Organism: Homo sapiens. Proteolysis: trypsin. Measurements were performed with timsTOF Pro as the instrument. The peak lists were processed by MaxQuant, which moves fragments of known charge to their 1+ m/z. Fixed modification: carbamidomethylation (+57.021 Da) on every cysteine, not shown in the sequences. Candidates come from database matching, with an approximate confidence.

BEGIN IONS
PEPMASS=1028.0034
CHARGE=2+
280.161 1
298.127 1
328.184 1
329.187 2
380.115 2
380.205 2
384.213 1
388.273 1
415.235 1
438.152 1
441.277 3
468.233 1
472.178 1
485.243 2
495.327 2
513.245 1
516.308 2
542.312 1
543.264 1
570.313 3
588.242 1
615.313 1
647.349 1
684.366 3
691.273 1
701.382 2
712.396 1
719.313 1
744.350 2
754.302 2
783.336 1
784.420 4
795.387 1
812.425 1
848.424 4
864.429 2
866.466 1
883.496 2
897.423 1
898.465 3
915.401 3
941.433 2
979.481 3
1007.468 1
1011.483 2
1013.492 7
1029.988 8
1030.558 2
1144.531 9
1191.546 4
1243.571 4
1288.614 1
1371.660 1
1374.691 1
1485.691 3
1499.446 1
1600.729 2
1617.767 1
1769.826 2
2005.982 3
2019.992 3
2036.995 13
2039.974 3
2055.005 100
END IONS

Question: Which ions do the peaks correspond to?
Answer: {"2055.005": "prec", "1144.531": "y9", "1013.492": "y8", "1243.571": "y10", "784.420": "y6", "1485.691": "y12", "898.465": "y7", "441.277": "b4", "684.366": "b6", "570.313": "b5", "516.308": "y4", "864.429": "y14^2", "328.184": "b3", "647.349": "y5", "1371.660": "y11", "795.387": "b7-NH3", "812.425": "b7"}

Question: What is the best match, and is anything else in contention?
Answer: VDILENQVMDNHMELVR (confidence 99%)

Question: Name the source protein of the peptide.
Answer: Glutathione S-transferase Mu 5 (GSTM5, P46439), residues 97 to 113.